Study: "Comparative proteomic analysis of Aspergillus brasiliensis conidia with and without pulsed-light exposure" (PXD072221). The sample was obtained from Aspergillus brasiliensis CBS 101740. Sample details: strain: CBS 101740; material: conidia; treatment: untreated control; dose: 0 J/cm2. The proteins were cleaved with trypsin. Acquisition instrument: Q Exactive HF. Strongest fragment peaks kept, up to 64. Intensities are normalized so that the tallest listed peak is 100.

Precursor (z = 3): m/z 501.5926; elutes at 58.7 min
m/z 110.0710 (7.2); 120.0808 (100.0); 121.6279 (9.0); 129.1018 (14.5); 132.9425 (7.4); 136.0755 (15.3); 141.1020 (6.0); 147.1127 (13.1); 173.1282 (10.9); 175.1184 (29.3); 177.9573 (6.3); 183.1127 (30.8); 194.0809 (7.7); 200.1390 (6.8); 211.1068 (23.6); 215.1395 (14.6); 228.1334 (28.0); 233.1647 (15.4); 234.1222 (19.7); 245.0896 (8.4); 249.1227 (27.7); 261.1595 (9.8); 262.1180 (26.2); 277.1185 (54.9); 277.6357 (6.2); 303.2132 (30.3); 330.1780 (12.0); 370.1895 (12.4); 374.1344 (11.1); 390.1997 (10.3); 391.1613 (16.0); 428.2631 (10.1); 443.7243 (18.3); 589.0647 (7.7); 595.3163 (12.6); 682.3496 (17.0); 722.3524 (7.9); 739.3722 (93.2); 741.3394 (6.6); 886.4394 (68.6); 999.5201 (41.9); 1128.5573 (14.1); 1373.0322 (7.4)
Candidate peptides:
  LNFELFGSYEKR (prob. 99%)
Modified residues: none
Molecular formula: C70H103N17O20
Calculated mass: 1501.7565 Da
Bond coverage: 9 of 11
Protein match: Uncharacterized protein (ASPBRDRAFT_193969, A0A1L9UUE7)
Residues: 561-572
Species: Aspergillus brasiliensis
Residues the ladder does not order: L1-N2, Y9-E10
Fragment ions: immonium F at 120.08; immonium Y at 136.08; y1 at 175.12; a2 at 200.14; b2-NH3 at 211.11; b2 at 228.13; internal LF-CO at 233.16; internal NF-CO at 234.12; internal FE-CO at 249.12; internal LF at 261.16; internal NF at 262.12; internal FE at 277.12; y2 at 303.21; y6++ at 370.19; internal FEL at 390.20; internal NFE at 391.16; y7++ at 443.72; y4 at 595.32; y5 at 682.35; y6 at 739.37; y7 at 886.44; y8 at 999.52; y9 at 1128.56